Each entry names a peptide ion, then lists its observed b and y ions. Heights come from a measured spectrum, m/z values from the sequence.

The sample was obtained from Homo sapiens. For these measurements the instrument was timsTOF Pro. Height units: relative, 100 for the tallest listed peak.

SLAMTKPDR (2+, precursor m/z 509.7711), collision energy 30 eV
387.199 95 y3
504.249 70 b5
515.294 84 y4
616.341 100 y5
747.382 50 y6
818.419 76 y7

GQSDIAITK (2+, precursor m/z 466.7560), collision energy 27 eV
361.245 30 y3
432.282 57 y4
545.366 74 y5
660.393 100 y6
747.425 72 y7

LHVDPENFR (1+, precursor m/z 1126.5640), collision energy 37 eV
322.187 81 y2
436.230 61 y3
465.246 100 b4
662.326 92 y5
952.452 18 b8

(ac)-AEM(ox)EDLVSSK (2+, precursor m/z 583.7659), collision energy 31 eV
234.145 69 y2
321.177 58 y3
420.245 100 y4
533.329 66 y5
648.356 75 y6
777.399 49 y7

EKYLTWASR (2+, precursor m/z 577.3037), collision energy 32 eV
258.145 79 b2
519.267 100 y4
620.315 71 y5
733.399 96 y6
896.462 78 y7

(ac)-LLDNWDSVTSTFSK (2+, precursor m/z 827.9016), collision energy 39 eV
381.213 99 y3
384.213 81 b3
482.261 44 y4
498.256 77 b4
569.293 88 y5
670.341 100 y6
684.335 87 b5
769.409 60 y7
799.362 45 b6
856.441 75 y8
971.468 63 y9
1157.547 24 y10
1271.590 39 y11
1386.617 51 y12

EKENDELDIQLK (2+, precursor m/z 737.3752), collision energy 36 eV
387.187 62 b3
501.340 93 y4
616.366 72 y5
729.451 65 y6
858.384 77 b7
858.493 68 y7
973.520 100 y8
1086.495 68 b9
1087.563 66 y9
1216.606 41 y10
1327.638 20 b11

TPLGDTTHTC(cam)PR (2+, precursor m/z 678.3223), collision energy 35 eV
272.172 24 y2
312.192 26 b3
369.213 57 b4
432.202 19 y3
484.240 60 b5
533.250 45 y4
585.288 28 b6
670.309 100 y5
686.336 13 b7
771.357 59 y6
823.394 33 b8
872.404 34 y7
924.442 16 b9
987.431 31 y8
1044.453 63 y9
1084.473 21 b10
1157.537 27 y10
1254.590 15 y11

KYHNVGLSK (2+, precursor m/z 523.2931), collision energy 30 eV
234.145 53 y2
404.250 90 y4
429.224 68 b3
503.319 73 y5
543.267 63 b4
617.362 6 y6
642.336 33 b5
699.357 73 b6
754.421 100 y7
812.441 83 b7
899.473 41 b8
917.484 81 y8

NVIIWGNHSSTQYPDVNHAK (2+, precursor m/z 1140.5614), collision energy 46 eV
440.287 54 b4
568.320 67 y5
626.366 81 b5
780.400 100 y7
943.463 44 y8

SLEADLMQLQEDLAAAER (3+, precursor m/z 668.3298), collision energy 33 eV
446.236 77 y4
516.230 34 b5
517.273 85 y5
629.314 72 b6
630.357 24 y6
745.384 90 y7
760.355 74 b7
874.427 68 y8
888.413 51 b8
1001.497 23 b9
1002.485 100 y9
1115.569 41 y10
1243.628 40 y11

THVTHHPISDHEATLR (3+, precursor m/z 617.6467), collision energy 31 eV
239.114 100 b2
338.182 66 b3
357.178 76 b6++
389.251 63 y3
405.704 46 b7++
460.288 40 y4
462.246 57 b8++
464.728 5 y8++
505.762 79 b9++
521.270 80 y9++
563.275 48 b10++
569.796 94 y10++
576.289 57 b5
589.330 97 y5
631.805 64 b11++
638.326 48 y11++
696.326 98 b12++
706.855 58 y12++
713.348 62 b6
726.389 31 y6
757.379 12 y13++
782.369 83 b14++
806.913 42 y14++
841.416 31 y7
923.485 45 b8
928.448 78 y8
1041.532 15 y9
1138.585 56 y10
1275.644 16 y11